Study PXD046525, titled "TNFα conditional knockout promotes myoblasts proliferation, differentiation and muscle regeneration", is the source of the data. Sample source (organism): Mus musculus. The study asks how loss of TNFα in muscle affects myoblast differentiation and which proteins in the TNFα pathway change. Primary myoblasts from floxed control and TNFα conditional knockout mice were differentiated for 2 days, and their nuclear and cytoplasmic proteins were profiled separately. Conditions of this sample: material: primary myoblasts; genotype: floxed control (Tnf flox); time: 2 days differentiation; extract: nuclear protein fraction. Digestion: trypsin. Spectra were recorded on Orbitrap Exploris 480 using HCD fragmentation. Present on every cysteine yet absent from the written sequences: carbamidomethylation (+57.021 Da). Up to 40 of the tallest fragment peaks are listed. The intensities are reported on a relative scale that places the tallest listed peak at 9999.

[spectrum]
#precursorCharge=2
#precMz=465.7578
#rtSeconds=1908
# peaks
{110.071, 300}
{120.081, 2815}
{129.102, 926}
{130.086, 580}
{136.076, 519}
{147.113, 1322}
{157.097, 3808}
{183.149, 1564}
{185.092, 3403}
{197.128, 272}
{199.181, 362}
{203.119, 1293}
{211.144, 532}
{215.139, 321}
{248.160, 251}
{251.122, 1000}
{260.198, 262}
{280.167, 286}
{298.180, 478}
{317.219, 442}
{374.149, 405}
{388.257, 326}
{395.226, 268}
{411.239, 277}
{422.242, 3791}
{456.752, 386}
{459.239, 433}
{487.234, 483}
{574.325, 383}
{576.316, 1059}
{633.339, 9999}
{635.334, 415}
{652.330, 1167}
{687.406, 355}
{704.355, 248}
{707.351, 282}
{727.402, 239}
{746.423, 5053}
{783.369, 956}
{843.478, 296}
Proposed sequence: SPIGGMAGIK
Est. probability: 0.99
Next best: -
Modified residues: none; Formula: C40H71N11O12S; Explained intensity: 73%; Stretches of unproven order: G5-M6
Fragment annotation:
* 147.113 = y1
* 260.198 = y2
* 317.219 = y3
* 388.257 = y4
* 576.316 = y6
* 633.339 = y7
* 746.423 = y8
* 843.478 = y9
* 422.242 = y9²⁺
* 185.092 = b2
* 298.180 = b3
* 129.102 = y1-H2O
* 130.086 = y1-NH3
* 280.167 = b3-H2O
* 157.097 = a2
* 456.752 = precursor-H2O²⁺
* 183.149 = internal PI-CO
* 211.144 = internal PI